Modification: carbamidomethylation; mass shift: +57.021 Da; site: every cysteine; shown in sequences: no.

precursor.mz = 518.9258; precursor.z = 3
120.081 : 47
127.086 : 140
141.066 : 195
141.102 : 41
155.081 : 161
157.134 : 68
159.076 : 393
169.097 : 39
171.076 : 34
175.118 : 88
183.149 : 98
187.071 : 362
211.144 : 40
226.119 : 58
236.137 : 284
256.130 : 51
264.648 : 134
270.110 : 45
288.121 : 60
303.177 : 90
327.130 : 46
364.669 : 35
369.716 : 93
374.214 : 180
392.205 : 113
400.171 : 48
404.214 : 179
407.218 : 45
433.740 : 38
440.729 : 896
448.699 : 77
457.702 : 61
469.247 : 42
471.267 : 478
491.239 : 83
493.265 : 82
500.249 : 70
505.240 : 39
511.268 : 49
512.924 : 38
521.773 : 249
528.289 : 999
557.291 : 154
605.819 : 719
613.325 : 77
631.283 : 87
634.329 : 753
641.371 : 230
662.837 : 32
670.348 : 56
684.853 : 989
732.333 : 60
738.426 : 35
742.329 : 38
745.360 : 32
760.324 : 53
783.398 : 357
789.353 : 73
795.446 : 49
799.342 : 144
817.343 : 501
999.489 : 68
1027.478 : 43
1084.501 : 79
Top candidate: no reliable match

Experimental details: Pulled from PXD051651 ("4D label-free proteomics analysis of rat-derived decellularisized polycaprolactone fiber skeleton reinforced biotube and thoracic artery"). Taxon: Rattus norvegicus. The sample: material: decellularized polycaprolactone fiber reinforced biotube. The enzyme used for digestion was trypsin. Spectra were recorded on Orbitrap Fusion using HCD fragmentation.